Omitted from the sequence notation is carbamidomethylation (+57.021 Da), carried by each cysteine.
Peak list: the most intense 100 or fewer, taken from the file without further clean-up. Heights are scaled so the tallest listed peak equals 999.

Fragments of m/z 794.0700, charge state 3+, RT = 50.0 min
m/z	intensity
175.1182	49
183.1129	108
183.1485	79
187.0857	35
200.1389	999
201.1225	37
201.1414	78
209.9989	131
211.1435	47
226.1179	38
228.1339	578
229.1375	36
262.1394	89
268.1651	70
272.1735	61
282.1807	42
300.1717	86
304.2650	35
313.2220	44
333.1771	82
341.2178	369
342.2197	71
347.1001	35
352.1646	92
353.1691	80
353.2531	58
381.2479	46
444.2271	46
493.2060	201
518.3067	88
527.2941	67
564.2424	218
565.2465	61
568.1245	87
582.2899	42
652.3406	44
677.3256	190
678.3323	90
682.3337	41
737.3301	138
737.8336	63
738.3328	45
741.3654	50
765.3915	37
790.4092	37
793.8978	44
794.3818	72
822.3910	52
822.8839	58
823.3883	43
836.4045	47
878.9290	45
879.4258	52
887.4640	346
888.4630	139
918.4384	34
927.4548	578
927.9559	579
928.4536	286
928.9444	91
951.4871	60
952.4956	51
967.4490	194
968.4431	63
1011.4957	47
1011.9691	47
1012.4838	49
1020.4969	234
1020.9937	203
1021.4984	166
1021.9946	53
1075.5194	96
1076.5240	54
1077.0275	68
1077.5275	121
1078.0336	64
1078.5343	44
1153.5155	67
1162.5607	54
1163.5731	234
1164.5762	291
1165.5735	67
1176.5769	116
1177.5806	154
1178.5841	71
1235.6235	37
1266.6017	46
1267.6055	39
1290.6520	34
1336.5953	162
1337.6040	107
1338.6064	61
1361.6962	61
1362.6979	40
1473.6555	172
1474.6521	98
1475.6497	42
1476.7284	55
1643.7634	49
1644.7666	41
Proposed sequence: NILWPLGLHCTGMPILACADK (confidence 99%)
Elemental formula: C106H170N28O28S3
Calculated mass: 2379.1902 Da
Precursor mass error: -0.8 ppm
Cleavages seen: 16 of 20
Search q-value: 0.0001
Observed mass: 2379.188 Da
Assigned peaks: 183.1485 = int. PL-CO, 200.1389 = a2, 201.1414 = a2 13C, 211.1435 = int. PL, 228.1339 = b2, 229.1375 = b2 13C, 262.1394 = y2, 268.1651 = int. PLG, 272.1735 = int. LW-CO, 300.1717 = int. LW, 313.2220 = a3, 333.1771 = y3, 341.2178 = b3, 342.2197 = b3 13C, 347.1001 = int. CAD, 381.2479 = int. PLGL, 493.2060 = y4, 518.3067 = int. PLGLH, 527.2941 = b4, 564.2424 = y5, 565.2465 = y5 13C, 677.3256 = y6, 678.3323 = int. PLGLHC, 737.3301 = y13++, 737.8336 = y13++ 13C, 738.3328 = y13++ 13C2, 790.4092 = y7, 822.3910 = y15++, 878.9290 = y16++, 879.4258 = y16++ 13C, 887.4640 = y8, 888.4630 = y8 13C, 918.4384 = y17-H2O++, 927.4548 = y17++, 927.9559 = y17++ 13C, 928.4536 = y17++ 13C2, 1011.4957 = y18-H2O++, 1011.9691 = y18-NH3++, 1020.4969 = y18++, 1020.9937 = y18++ 13C, 1021.4984 = y18++ 13C2, 1021.9946 = y18++ 13C3, 1075.5194 = y10, 1076.5240 = y10 13C, 1176.5769 = y11, 1177.5806 = y11 13C, 1178.5841 = y11 13C2, 1336.5953 = y12, 1337.6040 = y12 13C, 1338.6064 = y12 13C2, 1473.6555 = y13, 1474.6521 = y13 13C, 1475.6497 = y13 13C2, 1643.7634 = y15, 1644.7666 = y15 13C

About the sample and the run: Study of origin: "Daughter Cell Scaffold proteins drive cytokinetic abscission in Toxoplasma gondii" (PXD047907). The sample material stems from Toxoplasma gondii GT1. The proteins underwent trypsin digestion. MS/MS acquired on Q Exactive.